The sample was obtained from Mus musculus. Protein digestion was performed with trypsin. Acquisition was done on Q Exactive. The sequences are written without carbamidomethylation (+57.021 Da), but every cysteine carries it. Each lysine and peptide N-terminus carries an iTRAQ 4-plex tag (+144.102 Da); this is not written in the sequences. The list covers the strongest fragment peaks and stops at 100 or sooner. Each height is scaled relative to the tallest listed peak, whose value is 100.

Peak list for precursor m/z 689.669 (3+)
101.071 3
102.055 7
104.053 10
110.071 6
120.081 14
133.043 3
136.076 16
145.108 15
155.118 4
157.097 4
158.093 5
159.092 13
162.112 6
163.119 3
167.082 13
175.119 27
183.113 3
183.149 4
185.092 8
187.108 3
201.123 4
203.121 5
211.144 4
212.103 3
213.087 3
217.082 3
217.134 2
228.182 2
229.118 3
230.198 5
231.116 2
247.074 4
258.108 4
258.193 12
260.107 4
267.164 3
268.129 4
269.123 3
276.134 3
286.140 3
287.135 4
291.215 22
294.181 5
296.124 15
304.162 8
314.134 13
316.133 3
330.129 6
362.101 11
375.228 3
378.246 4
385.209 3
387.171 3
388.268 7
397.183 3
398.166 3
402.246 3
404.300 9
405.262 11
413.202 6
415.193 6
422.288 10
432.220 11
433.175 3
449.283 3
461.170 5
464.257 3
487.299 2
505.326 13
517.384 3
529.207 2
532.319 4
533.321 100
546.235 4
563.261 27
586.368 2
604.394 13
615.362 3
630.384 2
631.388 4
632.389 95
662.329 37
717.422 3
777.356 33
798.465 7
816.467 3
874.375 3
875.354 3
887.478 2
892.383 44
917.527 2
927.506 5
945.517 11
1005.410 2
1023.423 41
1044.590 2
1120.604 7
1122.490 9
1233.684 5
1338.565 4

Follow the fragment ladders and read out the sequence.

For precursor m/z 689.669 and charge 3+: neutral mass 2065.985 Da.

From a start of water plus a proton (19.018), the y ions read from the C-terminal end:
y1 175.119: +156.101 = R
y2 304.162: +129.043 = E
y3 432.220: +128.058 = Q
y4 563.261: +131.041 = M
y5 662.329: +99.068 = V
y6 777.356: +115.027 = D
y7 892.383: +115.027 = D
y8 1023.423: +131.040 = M
y9 1122.490: +99.067 = V
y11 1338.565: +216.075 = possibly D + T, or E + S (order not shown)
End of the y ladder to MH+: 728.43 = a gap (residues unknown)

b series, read from the N-terminus, starting from a proton (1.007):
b1 258.193: +257.186 = L/I with the terminal +144.10
b2 405.262: +147.069 = F
b3 533.321: +128.059 = Q
b4 632.389: +99.068 = V
b6 816.467: +184.078 = possibly P + S (order not shown)
b7 945.517: +129.050 = E
b8 1044.590: +99.073 = V

Between the cleavages of b 632.389 and y 1338.565, by the precursor mass: 97.05 = P
Between the cleavages of b 816.467 and y 1338.565, by the precursor mass: 87.03 = S

IFQVPSEVMDDVMQER is the matched peptide, and its calculated mass is 2065.993 Da. These steps cannot tell L from I.

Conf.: 0.99
Interpreted peaks:
175.119,y1
304.162,y2
432.220,y3
563.261,y4
662.329,y5
777.356,y6
892.383,y7
1023.423,y8
1122.490,y9
1338.565,y11
258.193,b1
405.262,b2
533.321,b3
632.389,b4
816.467,b6
945.517,b7
1044.590,b8
158.093,y1-NH3
287.135,y2-NH3
415.193,y3-NH3
546.235,y4-NH3
874.375,y7-H2O
875.354,y7-NH3
1005.410,y8-H2O
615.362,b4-NH3
798.465,b6-H2O
927.506,b7-H2O
230.198,a1
505.326,a3
604.394,a4
917.527,a7
157.097,int. PS-CO
167.082,int. PS-H2O
185.092,int. PS
201.123,int. EV-CO
203.121,int. VM-CO
217.082,int. SE
229.118,int. EV
231.116,int. VM
247.074,int. MD
258.108,int. QE
260.107,int. MQ
276.134,int. FQ
296.124,int. PSE-H2O
314.134,int. PSE
330.129,int. DDV
362.101,int. MDD
413.202,int. VPSE
461.170,int. VMDD
101.071,Q immonium
102.055,E immonium
104.053,M immonium
120.081,F immonium
145.108,cleaved tag